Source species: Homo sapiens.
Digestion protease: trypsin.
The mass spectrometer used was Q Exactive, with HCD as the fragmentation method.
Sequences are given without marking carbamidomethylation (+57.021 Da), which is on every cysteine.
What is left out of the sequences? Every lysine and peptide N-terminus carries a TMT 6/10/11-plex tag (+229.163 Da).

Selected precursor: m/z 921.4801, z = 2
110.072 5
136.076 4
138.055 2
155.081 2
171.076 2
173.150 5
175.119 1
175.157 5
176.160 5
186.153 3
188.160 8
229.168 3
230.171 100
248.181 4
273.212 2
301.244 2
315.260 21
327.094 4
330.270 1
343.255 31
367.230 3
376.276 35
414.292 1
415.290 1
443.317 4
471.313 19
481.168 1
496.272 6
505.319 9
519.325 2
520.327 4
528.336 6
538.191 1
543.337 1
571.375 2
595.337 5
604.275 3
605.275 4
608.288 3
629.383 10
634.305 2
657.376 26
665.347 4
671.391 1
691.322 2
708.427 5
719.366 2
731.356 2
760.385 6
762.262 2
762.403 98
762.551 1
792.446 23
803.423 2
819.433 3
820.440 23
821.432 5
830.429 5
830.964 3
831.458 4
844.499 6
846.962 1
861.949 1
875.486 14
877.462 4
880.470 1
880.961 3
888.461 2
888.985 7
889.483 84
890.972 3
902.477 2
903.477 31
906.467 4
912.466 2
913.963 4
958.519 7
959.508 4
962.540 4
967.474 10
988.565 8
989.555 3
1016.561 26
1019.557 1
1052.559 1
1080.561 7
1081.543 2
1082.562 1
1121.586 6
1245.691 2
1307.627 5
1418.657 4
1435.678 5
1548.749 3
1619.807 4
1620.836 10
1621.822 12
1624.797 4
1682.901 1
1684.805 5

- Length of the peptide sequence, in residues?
  11 residues.

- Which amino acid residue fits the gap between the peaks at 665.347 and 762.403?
  The spacing of 97.056 matches proline (P), whose residue mass is 97.053.

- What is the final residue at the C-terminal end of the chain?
  Lysine, i.e. K.

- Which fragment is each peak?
  y1: 376.28
y2: 505.32
y3: 665.35
y4: 762.40
y5: 875.49
b1: 343.26
b2: 471.31
b3: 528.34
b4: 657.38
b5: 820.44
b6: 967.47
b7: 1080.56
y6-64: 958.52
y7-64: 1121.59
b6-64: 903.48
b7-64: 1016.56
a1: 315.26
a2: 443.32
a4: 629.38
a5: 792.45
a7: 1052.56
precursor-64(2+): 889.48
Imm-Y: 136.08
cleaved tag: 230.17

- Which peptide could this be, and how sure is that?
  1. IQGEYM(ox)IPCEK 0.99

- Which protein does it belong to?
  Cathepsin D (CTSD, P07339), residues 321 to 331.

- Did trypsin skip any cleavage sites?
  No, none.

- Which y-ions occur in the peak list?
  y1, y2, y3, y4 and y5.

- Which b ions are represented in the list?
  b1, b2, b3, b4, b5, b6 and b7.